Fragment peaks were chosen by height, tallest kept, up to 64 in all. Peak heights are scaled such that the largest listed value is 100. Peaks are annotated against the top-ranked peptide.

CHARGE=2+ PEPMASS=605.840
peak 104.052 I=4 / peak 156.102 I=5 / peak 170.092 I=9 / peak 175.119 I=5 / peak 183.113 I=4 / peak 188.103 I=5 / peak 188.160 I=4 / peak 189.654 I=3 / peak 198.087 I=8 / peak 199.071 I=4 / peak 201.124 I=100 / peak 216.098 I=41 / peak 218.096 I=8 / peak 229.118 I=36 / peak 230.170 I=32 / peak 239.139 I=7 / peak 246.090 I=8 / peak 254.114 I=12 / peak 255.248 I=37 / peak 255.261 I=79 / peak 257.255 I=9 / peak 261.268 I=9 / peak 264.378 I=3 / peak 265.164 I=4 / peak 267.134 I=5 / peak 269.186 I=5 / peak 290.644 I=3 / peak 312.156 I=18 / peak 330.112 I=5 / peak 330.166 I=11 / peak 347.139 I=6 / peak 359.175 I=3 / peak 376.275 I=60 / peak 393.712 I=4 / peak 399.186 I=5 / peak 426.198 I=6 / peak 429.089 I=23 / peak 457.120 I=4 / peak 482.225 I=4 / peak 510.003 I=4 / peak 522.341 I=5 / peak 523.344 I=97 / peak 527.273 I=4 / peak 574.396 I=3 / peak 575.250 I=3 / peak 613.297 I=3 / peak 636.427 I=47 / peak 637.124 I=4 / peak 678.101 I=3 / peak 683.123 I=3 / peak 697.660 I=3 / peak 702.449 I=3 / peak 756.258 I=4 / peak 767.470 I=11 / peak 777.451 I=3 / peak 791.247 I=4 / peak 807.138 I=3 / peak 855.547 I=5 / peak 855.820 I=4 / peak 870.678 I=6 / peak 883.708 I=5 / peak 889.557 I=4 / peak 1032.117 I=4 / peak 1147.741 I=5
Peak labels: 201.124 a(2) | 523.344 y(2) | 376.275 y(1) | 636.427 y(3) | 216.098 internal TN | 229.118 b(2) | 230.170 cleaved tag | 312.156 b(3)-H2O | 767.470 y(4) | 330.166 b(3) | 246.090 internal NM | 218.096 internal NM-CO | 198.087 internal TN-H2O | 426.198 b(4)-H2O | 347.139 internal TNM | 188.103 internal TN-CO | 104.052 imm(M) | 575.250 b(5) | 359.175 internal NML
Best candidate: DLTNMLFK[TMT6plex] (secure)
Formula: C52[13C]4H92N11[15N]O15S; Monoisotopic mass: 1209.6630 Da; Bond coverage: 6 of 7; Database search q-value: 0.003; Protein: Alpha-1,4 glucan phosphorylase (A0A3Q2CIL7); Protein positions: 804-811; Species: Cyprinodon variegatus; Observed mass: 1209.665 Da

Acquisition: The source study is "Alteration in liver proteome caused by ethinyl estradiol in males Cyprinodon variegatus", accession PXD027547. Species sampled: Cyprinodon variegatus. The sample: run type: fraction series; material: liver; sex: male; TMT mix: 5 ethinyl estradiol 100 ng/L pools and 5 solvent control (DMSO) pools; time: 7 days exposure. Peptides were generated by digestion with trypsin. Data were collected on LTQ Orbitrap Elite.